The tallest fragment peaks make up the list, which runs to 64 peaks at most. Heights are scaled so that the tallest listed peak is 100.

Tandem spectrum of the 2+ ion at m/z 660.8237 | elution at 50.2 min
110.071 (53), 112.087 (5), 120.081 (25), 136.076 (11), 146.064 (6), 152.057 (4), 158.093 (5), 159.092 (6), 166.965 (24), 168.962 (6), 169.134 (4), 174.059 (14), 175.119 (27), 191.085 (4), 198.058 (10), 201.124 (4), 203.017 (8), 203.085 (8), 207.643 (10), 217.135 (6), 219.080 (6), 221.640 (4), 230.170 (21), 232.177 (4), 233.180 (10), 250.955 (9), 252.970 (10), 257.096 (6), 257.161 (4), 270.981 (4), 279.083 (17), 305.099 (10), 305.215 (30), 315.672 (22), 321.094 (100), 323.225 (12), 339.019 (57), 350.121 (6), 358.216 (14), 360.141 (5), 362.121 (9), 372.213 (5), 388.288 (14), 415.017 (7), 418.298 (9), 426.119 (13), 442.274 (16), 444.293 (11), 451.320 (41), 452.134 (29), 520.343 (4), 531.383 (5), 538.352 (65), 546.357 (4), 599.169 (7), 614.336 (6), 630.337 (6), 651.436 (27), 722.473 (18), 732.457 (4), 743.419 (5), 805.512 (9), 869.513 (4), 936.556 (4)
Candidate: (ac)-MM(ox)MM(ox)ALSK(tmtpro)
ID confidence: 75%
Lower-ranked matches: (ac)-MMM(ox)M(ox)ALSK(tmtpro) [20%]
Localization is not certain.
Protein: SWI/SNF-related matrix-associated actin-dependent regulator of chromatin subfamily B member 1 (SMARCB1, Q12824)
Protein's organism: Homo sapiens
Neutral mass: 1319.633 Da
Fragment matches for the first candidate:
  146.064 a_1
  174.059 b_1
  257.096 b_2-CH4SO
  305.215 tag ion
  321.094 b_2
  350.121 internal-MM(ox)A
  426.119 internal-M(ox)MM(ox)
  451.320 y_1
  452.134 b_3
  520.343 y_2-H2O
  538.352 y_2
  599.169 b_4
  651.436 y_3
  722.473 y_4
  805.512 y_5-CH4SO
  869.513 y_5
  936.556 y_6-CH4SO

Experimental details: Source species: Homo sapiens. Sample conditions: strain: LNCaP; material: nuclear lysate. The proteins had been digested by trypsin. Acquired on Orbitrap Exploris 480 with HCD.